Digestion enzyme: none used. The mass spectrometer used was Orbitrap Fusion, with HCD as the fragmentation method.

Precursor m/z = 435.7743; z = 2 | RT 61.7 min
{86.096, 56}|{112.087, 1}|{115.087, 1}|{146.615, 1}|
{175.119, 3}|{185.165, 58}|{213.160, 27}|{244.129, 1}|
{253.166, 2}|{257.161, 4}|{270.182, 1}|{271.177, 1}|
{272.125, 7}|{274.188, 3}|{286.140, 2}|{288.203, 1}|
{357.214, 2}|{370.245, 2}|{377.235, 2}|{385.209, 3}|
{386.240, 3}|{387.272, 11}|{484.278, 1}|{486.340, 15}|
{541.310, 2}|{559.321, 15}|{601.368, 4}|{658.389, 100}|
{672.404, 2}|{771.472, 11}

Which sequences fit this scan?
VIGDVIRV
Probability correct: 0.99

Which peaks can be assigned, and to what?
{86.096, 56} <Imm-L/I>|{112.087, 1} <Imm-R-NH3>|{115.087, 1} <?>|{146.615, 1} <?>|
{175.119, 3} <?>|{185.165, 58} <a2>|{213.160, 27} <b2>|{244.129, 1} <?>|
{253.166, 2} <?>|{257.161, 4} <y2-NH3>|{270.182, 1} <b3>|{271.177, 1} <?>|
{272.125, 7} <int. GDV>|{274.188, 3} <y2>|{286.140, 2} <int. IGD>|{288.203, 1} <?>|
{357.214, 2} <a4>|{370.245, 2} <y3-NH3>|{377.235, 2} <b7++>|{385.209, 3} <b4>|
{386.240, 3} <y7++>|{387.272, 11} <y3>|{484.278, 1} <b5>|{486.340, 15} <y4>|
{541.310, 2} <?>|{559.321, 15} <?>|{601.368, 4} <y5>|{658.389, 100} <y6>|
{672.404, 2} <?>|{771.472, 11} <y7>

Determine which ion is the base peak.
The peak at m/z 658.389 belongs to y6, i.e. the last 6 residues (GDVIRV), charge 1+.

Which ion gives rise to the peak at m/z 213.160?
The peak at m/z 213.160 comes from b2, that is, the first 2 residues (VI), charge 1+.

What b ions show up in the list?
b2, b3, b4, b5 and b7.

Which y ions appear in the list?
y2, y3, y4, y5, y6 and y7.